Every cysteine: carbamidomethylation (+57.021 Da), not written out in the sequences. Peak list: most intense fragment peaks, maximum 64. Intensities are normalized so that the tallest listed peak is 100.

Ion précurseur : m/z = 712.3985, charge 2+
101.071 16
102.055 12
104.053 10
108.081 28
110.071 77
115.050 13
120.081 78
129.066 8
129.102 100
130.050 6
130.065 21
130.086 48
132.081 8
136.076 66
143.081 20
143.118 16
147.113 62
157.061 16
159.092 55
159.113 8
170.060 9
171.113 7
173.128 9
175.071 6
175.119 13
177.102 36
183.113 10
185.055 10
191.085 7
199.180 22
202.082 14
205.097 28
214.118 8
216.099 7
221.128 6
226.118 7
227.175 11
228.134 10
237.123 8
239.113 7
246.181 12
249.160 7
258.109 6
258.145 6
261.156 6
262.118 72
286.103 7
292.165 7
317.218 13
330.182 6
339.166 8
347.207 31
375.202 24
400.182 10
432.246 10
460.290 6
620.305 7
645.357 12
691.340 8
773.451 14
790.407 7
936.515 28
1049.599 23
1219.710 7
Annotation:
y1 +K: 147.113
y2 +V: 246.181
y3 +A: 317.218
y4 +D: 432.246
y6 +NV: 645.357
y7 +K: 773.451
y8 +Y: 936.515
y9 +I: 1049.599
y11 +GL: 1219.710
b2 +GF: 205.097
b3 +G: 262.118
b4 +L: 375.202
y1-H2O: 129.102
y1-NH3: 130.086
a2: 177.102
a4: 347.207
internal-GL-CO: 143.118
internal-GL: 171.113
internal-LI-CO: 199.180
internal-NV: 214.118
internal-LI: 227.175
internal-YK: 292.165
internal-NVDA: 400.182
imm. F: 120.081
imm. Y: 136.076
Candidate sequences:
1) GFGLIYKNVDAVK, probability 0.99
PTMs: none | Monoisotopic mass: 1422.7871 Da | Error: -3.3 ppm | Matched intensity: 60% | Bond coverage: 10 of 12 | Species: Plasmodium falciparum | Measured neutral mass: 1422.782 Da | Order taken from the database: G1-F2, N8-V9

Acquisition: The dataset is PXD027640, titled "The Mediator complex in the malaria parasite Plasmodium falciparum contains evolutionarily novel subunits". The material is from Plasmodium falciparum 3D7. The study asks whether Plasmodium falciparum has a Mediator complex. It identifies interaction partners of the conserved Mediator subunit PfMed31 by co-immunoprecipitation of HA-tagged PfMed31 from parasites, followed by mass spectrometry. Only one pull-down run is deposited. Co-immunoprecipitation of HA-tagged PfMed31 from P. falciparum 3D7 parasites; bound proteins analysed by LC-MS/MS on a Q Exactive. The sample: strain: 3D7; genotype: PfMed31 HA-tagged; treatment: bait: PfMed31-HA. The proteins had been digested by trypsin. Spectra were acquired on Q Exactive.